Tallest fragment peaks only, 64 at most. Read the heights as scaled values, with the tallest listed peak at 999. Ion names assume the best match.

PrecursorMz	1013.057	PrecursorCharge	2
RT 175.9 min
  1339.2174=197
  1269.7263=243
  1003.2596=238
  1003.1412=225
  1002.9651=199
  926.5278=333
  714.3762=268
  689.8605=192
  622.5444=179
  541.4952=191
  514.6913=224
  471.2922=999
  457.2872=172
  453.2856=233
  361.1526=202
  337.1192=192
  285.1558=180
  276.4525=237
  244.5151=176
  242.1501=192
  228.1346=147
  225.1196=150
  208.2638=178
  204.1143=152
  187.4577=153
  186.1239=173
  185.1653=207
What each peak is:
mz,ion
471.2922,y(5)
714.3762,y(8)
926.5278,y(10)
186.1239,y(2)-H2O
185.1653,a(2)
228.1346,internal LGG
285.1558,internal LGGG
Candidate: VLGGGLMEASAILVGGEPGIGK (about even)

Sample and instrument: The sample comes from Chlorobaculum tepidum TLS. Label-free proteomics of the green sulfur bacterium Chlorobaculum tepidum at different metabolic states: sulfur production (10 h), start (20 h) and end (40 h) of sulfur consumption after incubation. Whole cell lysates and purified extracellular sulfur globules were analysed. Sample conditions: material: whole cell lysate; time: 40 hours post incubation. The protein sample was treated with trypsin for digestion. Fragmented by HCD.